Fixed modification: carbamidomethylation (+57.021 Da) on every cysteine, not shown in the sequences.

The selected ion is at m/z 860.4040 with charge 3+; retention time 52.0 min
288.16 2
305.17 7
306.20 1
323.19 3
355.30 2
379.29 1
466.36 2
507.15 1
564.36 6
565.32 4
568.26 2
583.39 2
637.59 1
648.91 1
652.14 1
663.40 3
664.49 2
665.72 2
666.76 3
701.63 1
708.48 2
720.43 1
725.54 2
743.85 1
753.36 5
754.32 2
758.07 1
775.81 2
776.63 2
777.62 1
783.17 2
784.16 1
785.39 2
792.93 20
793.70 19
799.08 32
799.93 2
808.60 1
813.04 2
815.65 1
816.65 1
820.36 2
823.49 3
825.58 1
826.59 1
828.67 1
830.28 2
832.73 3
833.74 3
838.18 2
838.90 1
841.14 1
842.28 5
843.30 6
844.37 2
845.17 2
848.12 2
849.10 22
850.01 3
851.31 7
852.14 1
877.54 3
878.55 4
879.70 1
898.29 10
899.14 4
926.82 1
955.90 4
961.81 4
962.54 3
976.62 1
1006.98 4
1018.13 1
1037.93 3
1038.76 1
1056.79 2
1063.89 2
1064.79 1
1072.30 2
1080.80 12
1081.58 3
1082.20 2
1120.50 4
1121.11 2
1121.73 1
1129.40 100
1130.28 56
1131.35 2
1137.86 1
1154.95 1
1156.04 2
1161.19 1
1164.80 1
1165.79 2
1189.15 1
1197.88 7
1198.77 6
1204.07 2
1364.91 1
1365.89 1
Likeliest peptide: GQHPSYDMVYAGPMPEIFPMRR (99%)
Molecular formula: C115H171N31O31S3; Monoisotopic mass: 2578.1919 Da; Precursor mass error: -0.7 ppm; Share of listed intensity explained: 41%; Backbone bonds with an ion: 5 of 21; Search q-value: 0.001; From protein: Uncharacterized protein (Tb11.02.3180, Q385L8); Residues: 766-787; Organism: Trypanosoma brucei; Observed mass: 2578.190 Da; Order not shown by the fragments: G1-Q2, S5-M8, Y10-R22
Interpreted peaks: [(305.17, "b3-H2O"), (323.19, "b3"), (783.17, "y13++"), (792.93, "y20-H2O+++"), (799.08, "y20+++"), (832.73, "y14++"), (898.29, "y15++ or b8-H2O"), (1080.80, "y18++"), (1129.40, "y19++"), (1197.88, "y20++")]

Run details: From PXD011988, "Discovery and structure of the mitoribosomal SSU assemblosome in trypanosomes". Sample origin: Trypanosoma brucei brucei TREU927. Sample details: strain: TREU927; material: affinity-purified mitoribosomal small subunit assembly intermediate. The protease here was trypsin. Instrument of acquisition: LTQ Orbitrap Elite. Fragments were measured at unit resolution, so match them within 0.5 m/z.